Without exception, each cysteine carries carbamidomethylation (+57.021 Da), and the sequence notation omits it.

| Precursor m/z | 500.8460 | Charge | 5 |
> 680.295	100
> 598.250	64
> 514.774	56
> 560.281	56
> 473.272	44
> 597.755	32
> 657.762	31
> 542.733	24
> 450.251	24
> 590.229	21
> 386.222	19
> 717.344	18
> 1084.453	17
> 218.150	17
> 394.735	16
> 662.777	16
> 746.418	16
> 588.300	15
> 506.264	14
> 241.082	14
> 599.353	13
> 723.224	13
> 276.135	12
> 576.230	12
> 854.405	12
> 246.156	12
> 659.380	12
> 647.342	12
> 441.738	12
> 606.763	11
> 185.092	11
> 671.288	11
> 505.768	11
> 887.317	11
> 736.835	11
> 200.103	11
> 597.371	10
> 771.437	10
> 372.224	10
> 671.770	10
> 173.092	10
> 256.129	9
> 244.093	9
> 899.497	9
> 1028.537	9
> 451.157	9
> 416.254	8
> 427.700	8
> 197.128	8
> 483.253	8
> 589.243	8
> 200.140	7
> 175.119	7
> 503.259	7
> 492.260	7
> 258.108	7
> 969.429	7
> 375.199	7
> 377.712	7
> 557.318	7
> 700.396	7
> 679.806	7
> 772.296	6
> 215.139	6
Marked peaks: 218.150: y2 +AK, 416.254: y4 +PT, 473.272: y5 +G, 588.300: y6 +D, 717.344: y7 +E, 854.405: y8 +H, 427.700: y8++, 969.429: y9 +N[+0.9840], 1084.453: y10 +D, 542.733: y10++, 606.763: y11++ +Q, 680.295: y12++ +F, 736.835: y13++ +I, 372.224: b3 +KKD, 599.353: b5 +QV, 700.396: b6 +T, 771.437: b7 +A, 386.222: b7++, 899.497: b8 +Q, 450.251: b8++, 1028.537: b9 +E, 514.774: b9++, 200.140: y2-H2O, 597.755: y11-H2O++, 598.250: y11-NH3++, 671.288: y12-H2O++, 483.253: b4-NH3, 377.712: b7-NH3++, 441.738: b8-NH3++, 505.768: b9-H2O++, 506.264: b9-NH3++, 173.092: internal TA, 200.103: internal AQ, 244.093: internal DQ, 256.129: internal GPT, 258.108: internal QE, 276.135: internal FQ
Putative peptide: KKDQVTAQEIFQDN[+0.9840]HEDGPTAK [almost certain]
PTMs: deamidation on N14
Calculated mass: 2499.1878 Da
Intensity explained: 66%
Bonds covered: 16 of 21
Protein's organism: Homo sapiens
Precursor neutral mass: 2499.194 Da
Order not shown by the fragments: K1-D3, Q4-V5, P19-T20, A21-K22

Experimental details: Sampled organism(s): Homo sapiens. Experimental condition: treatment: SP1 motif DNA; method: label-free. Proteolysis was carried out with trypsin. Fragmentation | HCD.